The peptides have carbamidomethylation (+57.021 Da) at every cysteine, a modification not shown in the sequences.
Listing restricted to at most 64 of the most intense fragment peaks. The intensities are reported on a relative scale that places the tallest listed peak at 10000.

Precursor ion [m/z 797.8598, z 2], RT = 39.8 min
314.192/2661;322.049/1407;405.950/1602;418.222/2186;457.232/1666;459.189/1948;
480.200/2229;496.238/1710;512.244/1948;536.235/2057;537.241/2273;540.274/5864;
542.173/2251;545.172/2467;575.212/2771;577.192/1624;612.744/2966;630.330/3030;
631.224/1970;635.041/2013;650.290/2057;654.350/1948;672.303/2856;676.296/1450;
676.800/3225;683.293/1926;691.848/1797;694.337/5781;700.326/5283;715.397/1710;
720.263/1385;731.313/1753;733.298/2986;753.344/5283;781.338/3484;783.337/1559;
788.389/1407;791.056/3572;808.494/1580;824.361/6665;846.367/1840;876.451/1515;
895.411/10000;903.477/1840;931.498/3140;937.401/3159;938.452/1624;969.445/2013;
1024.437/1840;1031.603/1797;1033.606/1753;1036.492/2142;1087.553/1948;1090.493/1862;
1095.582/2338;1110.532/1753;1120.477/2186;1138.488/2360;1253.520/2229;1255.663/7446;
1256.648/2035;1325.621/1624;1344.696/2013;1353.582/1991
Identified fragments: 457.232 = b4, 676.296 = y6-NH3, 676.800 = y12++, 683.293 = b6-NH3, 700.326 = b6, 753.344 = b7-H2O, 824.361 = y7, 895.411 = y8, 1024.437 = y9, 1120.477 = y10-H2O, 1138.488 = y10, 1253.520 = y11
Assignment: ELVN(+0.98)NEAMAANFDR (medium, 75%); another sequence or form (very low, 25%)
Observed mass: 1593.705 Da

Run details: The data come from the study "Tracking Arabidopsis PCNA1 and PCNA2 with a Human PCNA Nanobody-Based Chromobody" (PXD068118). In terms of species, the sample is from Arabidopsis thaliana. Recorded for this sample: material: flower buds; genotype: pPCNA1-PCNA1-TagRFP expressing; treatment: pull-down with RFP-Trap; extract: formaldehyde cross-linked RFP-Trap immunoprecipitate. Proteolysis: trypsin. Instrument used: timsTOF Pro 2.